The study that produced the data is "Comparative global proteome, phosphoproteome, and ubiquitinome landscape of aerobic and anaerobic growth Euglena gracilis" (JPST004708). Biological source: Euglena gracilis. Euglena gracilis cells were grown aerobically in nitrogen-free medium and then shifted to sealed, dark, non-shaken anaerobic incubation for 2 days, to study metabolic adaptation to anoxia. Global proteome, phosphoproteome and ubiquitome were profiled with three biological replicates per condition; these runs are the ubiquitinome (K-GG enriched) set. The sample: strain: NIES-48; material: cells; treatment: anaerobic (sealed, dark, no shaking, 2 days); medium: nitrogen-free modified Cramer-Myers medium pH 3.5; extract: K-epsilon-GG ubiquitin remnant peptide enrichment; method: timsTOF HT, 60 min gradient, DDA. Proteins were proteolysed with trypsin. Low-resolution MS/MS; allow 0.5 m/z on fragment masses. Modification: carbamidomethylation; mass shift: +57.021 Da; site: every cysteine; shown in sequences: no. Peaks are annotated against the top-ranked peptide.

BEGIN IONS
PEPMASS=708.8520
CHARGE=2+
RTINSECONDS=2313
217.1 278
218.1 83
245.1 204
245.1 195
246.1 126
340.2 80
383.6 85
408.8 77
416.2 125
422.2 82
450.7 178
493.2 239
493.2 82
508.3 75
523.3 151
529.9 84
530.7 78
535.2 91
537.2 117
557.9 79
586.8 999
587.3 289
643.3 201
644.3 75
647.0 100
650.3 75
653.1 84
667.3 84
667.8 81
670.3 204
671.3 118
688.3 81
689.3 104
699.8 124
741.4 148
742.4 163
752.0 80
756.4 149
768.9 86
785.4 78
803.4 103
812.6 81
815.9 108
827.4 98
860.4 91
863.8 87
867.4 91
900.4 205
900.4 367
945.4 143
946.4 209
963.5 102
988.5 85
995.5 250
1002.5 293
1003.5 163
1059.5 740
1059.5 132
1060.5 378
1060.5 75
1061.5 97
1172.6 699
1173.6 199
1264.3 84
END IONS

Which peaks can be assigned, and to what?
422.2 is y3 +FQK, 523.3 is y4 +T, 670.3 is y5 +F, 741.4 is y6 +A, 945.4 is y8 +GM[Oxidation], 1002.5 is y9 +G, 1059.5 is y10 +G, 1172.6 is y11 +I, 586.8 is y11(2+), 643.3 is y12(2+) +I, 245.1 is b2 +MI, 995.5 is b10, 340.2 is b3-18, 217.1 is a2, 699.8 is parent-18(2+), 671.3 is y5 iso1, 1003.5 is y9 iso1, 1173.6 is y11 iso1

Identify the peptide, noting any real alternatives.
MIIGGGM[Oxidation]AFTFQK (very high)

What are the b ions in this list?
b2 and b10.

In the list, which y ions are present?
y3, y4, y5, y6, y8, y9, y10, y11 and y12.

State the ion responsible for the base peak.
You are looking at y11(2+) at m/z 586.8, which corresponds to the last 11 residues (IGGGMAFTFQK), charge 2+.

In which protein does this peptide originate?
Phosphoglycerate kinase (PGKP, Q66PT3), residues 390 to 402.